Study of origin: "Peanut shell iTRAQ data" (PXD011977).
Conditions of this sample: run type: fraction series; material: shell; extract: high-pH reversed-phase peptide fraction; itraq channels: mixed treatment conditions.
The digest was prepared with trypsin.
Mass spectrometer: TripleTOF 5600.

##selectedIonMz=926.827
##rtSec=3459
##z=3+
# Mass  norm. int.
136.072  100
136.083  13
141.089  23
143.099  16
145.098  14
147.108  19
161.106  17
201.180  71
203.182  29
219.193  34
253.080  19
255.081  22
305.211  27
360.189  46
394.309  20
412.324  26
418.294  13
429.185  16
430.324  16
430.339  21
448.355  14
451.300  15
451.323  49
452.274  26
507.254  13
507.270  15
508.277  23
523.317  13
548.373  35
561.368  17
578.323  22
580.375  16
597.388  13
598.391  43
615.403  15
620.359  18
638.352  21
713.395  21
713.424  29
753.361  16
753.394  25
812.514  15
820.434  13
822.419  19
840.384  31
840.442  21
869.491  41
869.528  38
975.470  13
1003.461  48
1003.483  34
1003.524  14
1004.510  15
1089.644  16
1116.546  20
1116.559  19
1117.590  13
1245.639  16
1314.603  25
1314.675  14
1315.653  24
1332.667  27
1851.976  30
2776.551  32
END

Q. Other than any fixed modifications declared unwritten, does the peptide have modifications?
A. Yes. To report: an iTRAQ 8-plex tag on the N-terminus and an iTRAQ 8-plex tag on K19.

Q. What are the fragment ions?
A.
451.323	y(1) +K[+304.2054]
598.391	y(2) +F
713.424	y(3) +D
869.491	y(5) +GV
452.274	b(1) +[+304.2054]-F
523.317	b(2) +A
638.352	b(3) +D
753.361	b(4) +D
1003.461	b(6) +SY
1116.546	b(7) +I
580.375	y(2)-H2O
1314.603	b(9)-H2O
975.470	a(6)
305.211	cleaved tag

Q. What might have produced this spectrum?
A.
* [+304.2054]-FADDSYIESYISTIGVDFK[+304.2054]: 0.99